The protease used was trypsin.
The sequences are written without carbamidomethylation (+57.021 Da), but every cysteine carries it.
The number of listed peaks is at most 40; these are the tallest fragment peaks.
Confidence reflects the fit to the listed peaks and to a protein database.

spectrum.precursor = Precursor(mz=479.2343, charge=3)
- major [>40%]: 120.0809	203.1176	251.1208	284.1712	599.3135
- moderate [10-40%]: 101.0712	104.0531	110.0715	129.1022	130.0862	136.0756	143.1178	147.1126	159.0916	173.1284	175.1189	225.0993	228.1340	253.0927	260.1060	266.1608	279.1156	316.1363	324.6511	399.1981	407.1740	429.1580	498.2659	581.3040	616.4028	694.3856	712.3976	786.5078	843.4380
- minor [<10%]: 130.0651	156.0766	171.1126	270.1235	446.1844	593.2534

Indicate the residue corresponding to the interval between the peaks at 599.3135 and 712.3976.
The separation is 113.0841, consistent with leucine or isoleucine (L/I) at residue mass 113.0841.

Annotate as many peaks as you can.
{"imm(Q)": 101.0712, "imm(M)": 104.0531, "imm(H)": 110.0715, "imm(F)": 120.0809, "y1-H2O": 129.1022, "y1-NH3": 130.0862, "y1": 147.1126, "imm(W)": 159.0916, "internal-DH-CO": 225.0993, "a2": 251.1208, "internal-DH": 253.0927, "internal-MQ": 260.1060, "y2-H2O": 266.1608, "b2": 279.1156, "y2": 284.1712, "y3": 399.1981, "b3": 407.1740, "internal-MQW": 446.1844, "y4": 498.2659, "y5-H2O": 581.3040, "b4": 593.2534, "y5": 599.3135, "y6-H2O": 694.3856, "y6": 712.3976, "y7": 843.4380}

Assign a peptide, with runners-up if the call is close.
FMQWMLTVDHK, 99%

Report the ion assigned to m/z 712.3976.
It is y6 at m/z 712.3976: the last 6 residues (LTVDHK), charge 1+.